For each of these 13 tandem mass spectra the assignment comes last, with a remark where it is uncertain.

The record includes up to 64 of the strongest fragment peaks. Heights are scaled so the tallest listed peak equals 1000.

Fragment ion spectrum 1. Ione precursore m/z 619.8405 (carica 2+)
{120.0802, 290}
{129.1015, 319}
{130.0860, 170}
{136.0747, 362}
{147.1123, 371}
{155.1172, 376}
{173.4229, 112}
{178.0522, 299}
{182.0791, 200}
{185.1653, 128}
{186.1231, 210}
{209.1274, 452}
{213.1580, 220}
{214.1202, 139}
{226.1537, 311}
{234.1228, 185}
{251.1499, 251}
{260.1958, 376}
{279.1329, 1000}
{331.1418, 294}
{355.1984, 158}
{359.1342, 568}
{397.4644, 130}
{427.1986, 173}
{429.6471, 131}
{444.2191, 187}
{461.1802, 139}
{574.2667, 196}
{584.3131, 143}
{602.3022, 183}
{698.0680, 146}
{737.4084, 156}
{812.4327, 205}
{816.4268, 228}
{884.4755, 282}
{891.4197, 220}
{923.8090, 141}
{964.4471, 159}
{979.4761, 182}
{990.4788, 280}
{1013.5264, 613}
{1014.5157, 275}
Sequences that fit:
1. [+26.0157]-AKEFTNVYIK	0.85
2. other	0.15
Fragment assignments:
y_1 +K	147.1123
y_2 +I	260.1958
y_6	737.4084
y_7 +F	884.4755
y_8 +E	1013.5264
b_2 +[+26.0157]-AK	226.1537
b_3 +E	355.1984
b_7	816.4268
b_8 +Y	979.4761
y_1-H2O	129.1015
y_1-NH3	130.0860
b_2-NH3	209.1274
F immonium	120.0802
Y immonium	136.0747

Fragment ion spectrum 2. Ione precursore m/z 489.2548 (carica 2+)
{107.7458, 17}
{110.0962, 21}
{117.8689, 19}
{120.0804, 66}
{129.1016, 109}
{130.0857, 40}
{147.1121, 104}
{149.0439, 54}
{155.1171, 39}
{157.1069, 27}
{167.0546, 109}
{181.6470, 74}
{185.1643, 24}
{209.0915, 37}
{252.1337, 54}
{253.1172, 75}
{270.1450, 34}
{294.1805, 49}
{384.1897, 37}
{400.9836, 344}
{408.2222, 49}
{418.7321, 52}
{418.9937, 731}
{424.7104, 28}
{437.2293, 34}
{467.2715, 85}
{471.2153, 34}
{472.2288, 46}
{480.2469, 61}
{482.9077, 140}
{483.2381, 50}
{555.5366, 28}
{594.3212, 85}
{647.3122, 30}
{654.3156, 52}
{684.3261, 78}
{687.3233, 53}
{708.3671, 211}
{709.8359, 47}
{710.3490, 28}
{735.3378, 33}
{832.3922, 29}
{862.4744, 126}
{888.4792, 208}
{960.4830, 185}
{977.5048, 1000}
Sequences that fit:
1. [+26.0157]-DKNSVNFK	0.85
2. other	0.15
Fragment assignments:
y_1 +K	147.1121
y_2 +F	294.1805
y_3 +N	408.2222
y_5 +SV	594.3212
y_6 +N	708.3671
y_7++ +K	418.7321
b_2 +[+26.0157]-DK	270.1450
b_3 +N	384.1897
b_4 +S	471.2153
b_6 +VN	684.3261
y_1-H2O	129.1016
y_1-NH3	130.0857
b_2-H2O	252.1337
b_2-NH3	253.1172
precursor-H2O++	480.2469
precursor	977.5048
F immonium	120.0804

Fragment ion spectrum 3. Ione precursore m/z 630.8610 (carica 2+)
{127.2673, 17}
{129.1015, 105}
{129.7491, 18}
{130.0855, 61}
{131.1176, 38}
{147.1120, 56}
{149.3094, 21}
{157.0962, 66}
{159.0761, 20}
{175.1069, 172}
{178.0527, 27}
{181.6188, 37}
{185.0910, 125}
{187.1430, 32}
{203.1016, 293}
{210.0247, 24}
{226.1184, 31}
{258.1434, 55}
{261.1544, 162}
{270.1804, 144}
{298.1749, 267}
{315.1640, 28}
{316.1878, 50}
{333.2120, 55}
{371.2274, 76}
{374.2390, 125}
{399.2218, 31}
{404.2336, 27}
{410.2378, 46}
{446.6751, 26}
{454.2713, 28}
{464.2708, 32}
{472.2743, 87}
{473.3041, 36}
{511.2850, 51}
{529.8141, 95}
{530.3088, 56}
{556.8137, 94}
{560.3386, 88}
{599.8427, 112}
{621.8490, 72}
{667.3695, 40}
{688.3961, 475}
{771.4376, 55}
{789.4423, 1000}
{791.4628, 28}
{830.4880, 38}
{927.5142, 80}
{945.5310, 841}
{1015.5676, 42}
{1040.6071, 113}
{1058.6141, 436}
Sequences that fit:
1. TTIK[+27.9949]TGASVLNK	0.90
Fragment assignments:
y_1 +K	147.1120
y_2 +N	261.1544
y_3 +L	374.2390
y_4 +V	473.3041
y_5 +S	560.3386
y_7 +GA	688.3961
y_8 +T	789.4423
y_9 +K[+27.9949]	945.5310
y_10 +I	1058.6141
y_10++	529.8141
b_2 +TT	203.1016
b_3 +I	316.1878
b_4 +K[+27.9949]	472.2743
y_1-H2O	129.1015
y_1-NH3	130.0855
y_8-H2O	771.4376
y_9-H2O	927.5142
y_10-H2O	1040.6071
b_2-H2O	185.0910
b_3-H2O	298.1749
a_2	175.1069
precursor-H2O++	621.8490
int(TG)	159.0761
int(K[+27.9949]T)	258.1434
int(IK[+27.9949])	270.1804
int(K[+27.9949]TG)	315.1640
int(TIK[+27.9949])	371.2274

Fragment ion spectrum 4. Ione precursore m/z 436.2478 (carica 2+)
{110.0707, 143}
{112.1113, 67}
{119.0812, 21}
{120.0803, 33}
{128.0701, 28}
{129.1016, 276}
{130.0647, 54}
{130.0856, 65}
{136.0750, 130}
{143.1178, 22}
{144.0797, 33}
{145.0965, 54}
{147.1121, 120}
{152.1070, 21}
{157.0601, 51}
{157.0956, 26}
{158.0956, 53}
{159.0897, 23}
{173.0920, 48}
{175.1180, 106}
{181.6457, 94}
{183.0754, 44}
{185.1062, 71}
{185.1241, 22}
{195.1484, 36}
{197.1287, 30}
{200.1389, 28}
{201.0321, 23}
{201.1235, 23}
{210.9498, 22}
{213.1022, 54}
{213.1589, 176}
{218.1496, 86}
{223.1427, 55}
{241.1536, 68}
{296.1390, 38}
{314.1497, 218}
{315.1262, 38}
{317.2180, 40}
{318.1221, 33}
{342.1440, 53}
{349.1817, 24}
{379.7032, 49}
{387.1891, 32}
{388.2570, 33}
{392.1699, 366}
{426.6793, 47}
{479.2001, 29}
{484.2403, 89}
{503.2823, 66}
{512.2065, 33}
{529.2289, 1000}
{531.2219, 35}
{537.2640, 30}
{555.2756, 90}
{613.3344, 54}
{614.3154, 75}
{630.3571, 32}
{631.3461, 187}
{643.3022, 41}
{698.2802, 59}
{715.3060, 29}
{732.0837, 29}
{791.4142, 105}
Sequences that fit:
1. [+26.0157]-LTQDAVAK	0.80
2. other	0.20
Fragment assignments:
y_1 +K	147.1121
y_2 +A	218.1496
y_3 +V	317.2180
y_4 +A	388.2570
y_5 +D	503.2823
y_6 +Q	631.3461
b_2 +[+26.0157]-LT	241.1536
b_4 +QD	484.2403
b_5 +A	555.2756
y_1-H2O	129.1016
y_1-NH3	130.0856
y_2-H2O	200.1389
y_2-NH3	201.1235
y_6-H2O	613.3344
y_6-NH3	614.3154
b_2-H2O	223.1427
b_5-H2O	537.2640
a_1	112.1113
a_2	213.1589

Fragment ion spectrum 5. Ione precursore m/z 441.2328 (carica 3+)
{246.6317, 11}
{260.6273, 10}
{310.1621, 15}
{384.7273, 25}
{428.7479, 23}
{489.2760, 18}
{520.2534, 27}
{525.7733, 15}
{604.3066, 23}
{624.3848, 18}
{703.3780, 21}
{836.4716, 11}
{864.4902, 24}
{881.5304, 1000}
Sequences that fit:
1. [+26.0157]-VEQHVVDGKER	0.35
2. other	0.65
Fragment assignments:
y_4	489.2760
y_5 +D	604.3066
y_6 +V	703.3780
b_4	520.2534
b_4++	260.6273
b_5++ +V	310.1621
y_9-NH3++	525.7733

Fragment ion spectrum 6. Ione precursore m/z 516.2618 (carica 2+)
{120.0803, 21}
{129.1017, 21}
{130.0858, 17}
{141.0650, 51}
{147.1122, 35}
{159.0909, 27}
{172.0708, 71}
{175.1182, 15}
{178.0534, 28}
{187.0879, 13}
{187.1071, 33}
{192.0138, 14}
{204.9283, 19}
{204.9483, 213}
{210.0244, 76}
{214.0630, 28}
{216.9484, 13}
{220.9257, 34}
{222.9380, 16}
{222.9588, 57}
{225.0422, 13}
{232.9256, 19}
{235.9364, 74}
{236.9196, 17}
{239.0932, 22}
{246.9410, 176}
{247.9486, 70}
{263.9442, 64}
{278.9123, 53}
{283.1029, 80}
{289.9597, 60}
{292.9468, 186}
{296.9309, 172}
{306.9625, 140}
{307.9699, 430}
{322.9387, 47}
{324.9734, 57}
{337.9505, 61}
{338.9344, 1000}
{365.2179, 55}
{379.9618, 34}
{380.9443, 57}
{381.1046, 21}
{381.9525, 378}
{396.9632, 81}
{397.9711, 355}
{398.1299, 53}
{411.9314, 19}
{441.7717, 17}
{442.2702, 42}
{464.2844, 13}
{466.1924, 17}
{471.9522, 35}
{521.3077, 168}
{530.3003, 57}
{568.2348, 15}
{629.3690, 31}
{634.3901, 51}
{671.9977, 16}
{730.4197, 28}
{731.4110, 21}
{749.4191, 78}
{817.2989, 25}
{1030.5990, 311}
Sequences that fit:
1. NGQ[-17.0265]DLGVAFK	0.40
2. other	0.60
Fragment assignments:
y_1 +K	147.1122
y_3 +AF	365.2179
y_4 +V	464.2844
y_5 +G	521.3077
y_6 +L	634.3901
y_7 +D	749.4191
b_2 +NG	172.0708
b_3 +Q[-17.0265]	283.1029
b_4 +D	398.1299
b_6 +LG	568.2348
y_1-H2O	129.1017
y_1-NH3	130.0858
y_7-H2O	731.4110
b_4-NH3	381.1046
F immonium	120.0803

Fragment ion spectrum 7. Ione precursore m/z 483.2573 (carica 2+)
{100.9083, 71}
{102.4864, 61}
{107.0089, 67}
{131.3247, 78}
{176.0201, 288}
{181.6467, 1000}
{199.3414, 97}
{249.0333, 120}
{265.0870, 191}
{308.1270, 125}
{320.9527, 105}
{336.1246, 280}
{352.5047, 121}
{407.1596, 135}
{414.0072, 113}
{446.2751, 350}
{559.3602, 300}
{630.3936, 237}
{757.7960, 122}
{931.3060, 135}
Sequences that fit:
1. C[+47.9847]LAALASLR	0.85
2. other	0.15
Fragment assignments:
y_4	446.2751
y_5 +L	559.3602
y_6 +A	630.3936
b_2 +C[+47.9847]L	265.0870
b_3 +A	336.1246
b_4 +A	407.1596
a_3	308.1270

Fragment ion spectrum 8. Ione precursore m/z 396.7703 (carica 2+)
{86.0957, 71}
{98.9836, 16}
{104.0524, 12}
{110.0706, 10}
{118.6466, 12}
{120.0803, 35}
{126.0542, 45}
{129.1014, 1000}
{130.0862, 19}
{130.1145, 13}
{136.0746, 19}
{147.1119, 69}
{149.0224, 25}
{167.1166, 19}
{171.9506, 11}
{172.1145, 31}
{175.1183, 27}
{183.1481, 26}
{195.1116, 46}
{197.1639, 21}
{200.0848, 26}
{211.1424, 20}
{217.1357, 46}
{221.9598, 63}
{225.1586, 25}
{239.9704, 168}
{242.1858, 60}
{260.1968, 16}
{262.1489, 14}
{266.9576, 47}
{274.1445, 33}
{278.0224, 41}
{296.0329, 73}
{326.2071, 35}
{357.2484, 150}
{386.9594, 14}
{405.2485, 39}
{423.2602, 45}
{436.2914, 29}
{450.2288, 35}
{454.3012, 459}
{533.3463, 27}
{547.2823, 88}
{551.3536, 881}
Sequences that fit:
1. LKPPPIK	0.98
Fragment assignments:
y_1 +K	147.1119
y_2 +I	260.1968
y_3 +P	357.2484
y_4 +P	454.3012
y_5 +P	551.3536
b_2 +LK	242.1858
b_4 +PP	436.2914
b_5 +P	533.3463
y_1-H2O	129.1014
y_1-NH3	130.0862
b_2-NH3	225.1586
int(PP-CO)	167.1166
int(PI-CO)	183.1481
int(PP)	195.1116
int(PI)	211.1424
int(PPPI)	405.2485
L/I immonium	86.0957

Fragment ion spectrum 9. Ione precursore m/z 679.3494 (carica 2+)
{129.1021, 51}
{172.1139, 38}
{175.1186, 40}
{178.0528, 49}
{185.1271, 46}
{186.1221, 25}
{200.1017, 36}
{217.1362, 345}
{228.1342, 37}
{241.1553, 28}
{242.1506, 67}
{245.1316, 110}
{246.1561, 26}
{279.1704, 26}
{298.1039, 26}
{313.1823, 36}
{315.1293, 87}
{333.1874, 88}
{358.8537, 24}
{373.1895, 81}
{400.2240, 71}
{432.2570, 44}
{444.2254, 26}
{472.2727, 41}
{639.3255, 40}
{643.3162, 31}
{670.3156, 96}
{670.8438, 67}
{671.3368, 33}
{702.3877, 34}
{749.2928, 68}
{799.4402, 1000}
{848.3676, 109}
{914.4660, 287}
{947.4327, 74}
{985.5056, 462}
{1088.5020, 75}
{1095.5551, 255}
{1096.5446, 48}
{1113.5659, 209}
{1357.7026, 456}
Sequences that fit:
1. MLQADPNK[+27.9949]VSAR	0.90
Fragment assignments:
y_1 +R	175.1186
y_2 +A	246.1561
y_3 +S	333.1874
y_4 +V	432.2570
y_6 +NK[+27.9949]	702.3877
y_7 +P	799.4402
y_7++	400.2240
y_8 +D	914.4660
y_9 +A	985.5056
y_10 +Q	1113.5659
b_2 +ML	245.1316
b_3 +Q	373.1895
b_4 +A	444.2254
y_10-H2O	1095.5551
y_10-NH3	1096.5446
a_2	217.1362
int(QA)	200.1017
int(LQ)	242.1506
int(QAD)	315.1293

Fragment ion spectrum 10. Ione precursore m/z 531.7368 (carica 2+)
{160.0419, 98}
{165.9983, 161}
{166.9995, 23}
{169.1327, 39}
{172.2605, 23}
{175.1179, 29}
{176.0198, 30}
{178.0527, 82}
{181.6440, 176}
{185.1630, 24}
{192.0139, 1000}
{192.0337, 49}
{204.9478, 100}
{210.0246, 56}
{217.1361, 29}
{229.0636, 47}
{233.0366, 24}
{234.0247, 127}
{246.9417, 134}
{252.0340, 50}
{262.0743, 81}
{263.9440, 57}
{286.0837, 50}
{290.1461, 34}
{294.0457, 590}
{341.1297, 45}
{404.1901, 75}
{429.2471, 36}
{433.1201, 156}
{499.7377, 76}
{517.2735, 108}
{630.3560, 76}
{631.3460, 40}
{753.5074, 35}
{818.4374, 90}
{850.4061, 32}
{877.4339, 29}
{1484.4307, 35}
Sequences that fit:
1. MN[-17.0265]GM[+15.9949]LLNDR	0.35
2. other	0.65
Fragment assignments:
y_1 +R	175.1179
y_2 +D	290.1461
y_3 +N	404.1901
y_4 +L	517.2735
y_5 +L	630.3560
b_2 +MN[-17.0265]	229.0636
b_3 +G	286.0837
b_4 +M[+15.9949]	433.1201
precursor-CH4SO++	499.7377

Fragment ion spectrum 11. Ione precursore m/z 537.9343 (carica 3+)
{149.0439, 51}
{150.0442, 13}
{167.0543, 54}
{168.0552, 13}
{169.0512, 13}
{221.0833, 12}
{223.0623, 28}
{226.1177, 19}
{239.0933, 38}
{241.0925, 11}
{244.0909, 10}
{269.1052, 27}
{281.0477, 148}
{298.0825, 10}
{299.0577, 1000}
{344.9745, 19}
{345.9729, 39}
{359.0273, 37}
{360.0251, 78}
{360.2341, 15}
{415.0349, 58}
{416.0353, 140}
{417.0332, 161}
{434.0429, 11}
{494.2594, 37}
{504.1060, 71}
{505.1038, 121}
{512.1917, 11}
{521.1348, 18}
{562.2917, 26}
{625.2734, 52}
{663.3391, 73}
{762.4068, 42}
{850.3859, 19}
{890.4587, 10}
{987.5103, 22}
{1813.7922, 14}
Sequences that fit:
1. MHN[+0.9840]QIPQVTSDGKR	0.80
2. MHNQ[+0.9840]IPQVTSDGKR	0.10
Positional isomers that this scan does not fully resolve.
Fragment assignments (first sequence):
y_3 +GKR	360.2341
y_5 +SD	562.2917
y_6 +T	663.3391
y_7 +V	762.4068
y_8 +Q	890.4587
y_9 +P	987.5103
y_9++	494.2594
b_2 +MH	269.1052
b_4 +N[+0.9840]Q	512.1917
b_5 +I	625.2734
b_7 +PQ	850.3859

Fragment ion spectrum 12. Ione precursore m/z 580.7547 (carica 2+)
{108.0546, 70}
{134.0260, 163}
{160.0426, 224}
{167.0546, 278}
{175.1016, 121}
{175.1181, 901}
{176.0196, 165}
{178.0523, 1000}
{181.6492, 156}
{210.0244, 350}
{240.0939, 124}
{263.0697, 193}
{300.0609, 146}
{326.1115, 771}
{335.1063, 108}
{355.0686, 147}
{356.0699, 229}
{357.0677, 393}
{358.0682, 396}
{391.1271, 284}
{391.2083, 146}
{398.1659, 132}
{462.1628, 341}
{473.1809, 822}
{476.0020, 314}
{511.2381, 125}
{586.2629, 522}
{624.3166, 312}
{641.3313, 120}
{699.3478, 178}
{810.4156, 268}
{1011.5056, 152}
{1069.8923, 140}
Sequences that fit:
1. M[+15.9949]DQAIIFC[+47.9847]R	0.90
Fragment assignments:
y_1 +R	175.1181
y_2 +C[+47.9847]	326.1115
y_3 +F	473.1809
y_4 +I	586.2629
y_5 +I	699.3478
b_2 +M[+15.9949]D	263.0697
b_3 +Q	391.1271
b_4 +A	462.1628
b_4-CH4SO	398.1659

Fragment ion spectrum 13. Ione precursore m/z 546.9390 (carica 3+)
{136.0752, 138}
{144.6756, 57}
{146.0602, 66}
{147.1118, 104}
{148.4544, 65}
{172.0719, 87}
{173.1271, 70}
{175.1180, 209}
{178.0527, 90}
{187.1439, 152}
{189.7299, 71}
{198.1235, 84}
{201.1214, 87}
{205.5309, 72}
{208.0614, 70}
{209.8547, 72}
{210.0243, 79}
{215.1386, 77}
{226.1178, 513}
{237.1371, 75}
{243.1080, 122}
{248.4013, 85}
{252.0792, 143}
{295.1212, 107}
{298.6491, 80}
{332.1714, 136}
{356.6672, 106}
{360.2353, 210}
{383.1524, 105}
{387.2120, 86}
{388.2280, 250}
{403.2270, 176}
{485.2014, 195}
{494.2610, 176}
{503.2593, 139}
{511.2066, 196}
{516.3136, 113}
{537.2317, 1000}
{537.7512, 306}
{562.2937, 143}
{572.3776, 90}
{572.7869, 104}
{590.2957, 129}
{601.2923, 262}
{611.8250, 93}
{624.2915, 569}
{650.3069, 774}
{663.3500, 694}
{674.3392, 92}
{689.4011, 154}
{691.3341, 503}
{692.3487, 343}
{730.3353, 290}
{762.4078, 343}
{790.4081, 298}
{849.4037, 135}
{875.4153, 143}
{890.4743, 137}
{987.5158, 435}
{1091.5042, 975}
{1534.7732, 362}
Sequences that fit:
1. MHNQIPQVTSDGK[+27.9949]R	0.90
Fragment assignments:
y_1 +R	175.1180
y_3 +GK[+27.9949]	388.2280
y_4 +D	503.2593
y_5 +S	590.2957
y_6 +T	691.3341
y_7 +V	790.4081
b_3 +MHN	383.1524
b_4 +Q	511.2066
b_5 +I	624.2915
b_7 +PQ	849.4037

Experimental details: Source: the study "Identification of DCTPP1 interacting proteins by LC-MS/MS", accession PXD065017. Species of origin: Homo sapiens. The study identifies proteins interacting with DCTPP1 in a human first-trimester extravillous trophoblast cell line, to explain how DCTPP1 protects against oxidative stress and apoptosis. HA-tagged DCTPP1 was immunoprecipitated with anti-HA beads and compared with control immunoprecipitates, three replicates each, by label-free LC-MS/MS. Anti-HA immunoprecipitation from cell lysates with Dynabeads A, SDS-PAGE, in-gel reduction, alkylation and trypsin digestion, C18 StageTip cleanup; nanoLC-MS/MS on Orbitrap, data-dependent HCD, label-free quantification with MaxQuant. Proteins were digested with trypsin. For these measurements the instrument was Orbitrap Eclipse. Processing: isotope clusters collapsed and converted to charge 1; other peaks left as measured.